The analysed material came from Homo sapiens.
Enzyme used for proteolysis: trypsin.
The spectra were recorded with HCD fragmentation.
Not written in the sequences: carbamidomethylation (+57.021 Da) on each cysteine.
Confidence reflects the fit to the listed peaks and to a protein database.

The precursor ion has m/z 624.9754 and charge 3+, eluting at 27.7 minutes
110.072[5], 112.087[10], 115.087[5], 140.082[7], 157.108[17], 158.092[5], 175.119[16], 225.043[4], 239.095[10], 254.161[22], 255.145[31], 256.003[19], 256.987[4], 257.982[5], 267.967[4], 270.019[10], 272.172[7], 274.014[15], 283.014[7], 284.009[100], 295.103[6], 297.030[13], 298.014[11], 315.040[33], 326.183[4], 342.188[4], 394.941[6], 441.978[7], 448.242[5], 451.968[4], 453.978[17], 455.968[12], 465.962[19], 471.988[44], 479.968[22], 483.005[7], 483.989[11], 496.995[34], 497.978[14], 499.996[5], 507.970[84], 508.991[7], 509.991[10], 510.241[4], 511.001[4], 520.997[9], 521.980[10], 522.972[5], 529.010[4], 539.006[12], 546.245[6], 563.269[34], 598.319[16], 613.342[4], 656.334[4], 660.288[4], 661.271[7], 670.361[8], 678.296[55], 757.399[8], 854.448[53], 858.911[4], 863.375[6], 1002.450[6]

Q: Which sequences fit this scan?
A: RPGHDDGQRPSGGAAAAPR - 0.99

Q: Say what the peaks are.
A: H immonium 110.072; R-17 immonium 112.087; y(1)-18 157.108; y(1)-17 158.092; y(1) 175.119; b(2) 254.161; y(2)-17 255.145; y(2) 272.172; y(3)-17 326.183; int. GQR 342.188; b(4) 448.242; b(9)^2 510.241; b(5)-17 546.245; b(5) 563.269; y(13)^2 598.319; y(7) 613.342; b(6)-18 660.288; b(6)-17 661.271; y(8) 670.361; b(6) 678.296; y(9) 757.399; y(10) 854.448; y(18)^2 858.911; b(8) 863.375; b(9)-17 1002.450

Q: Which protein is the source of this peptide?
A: Tumor suppressor ARF (CDKN2A, Q8N726), residues 63 to 81.

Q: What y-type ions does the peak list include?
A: y1, y2, y7, y8, y9, y10, y13 and y18.

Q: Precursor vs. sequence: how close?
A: Theory gives m/z 624.9772; the error is then -3.0 ppm.

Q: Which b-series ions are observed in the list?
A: b2, b4, b5, b6, b8 and b9.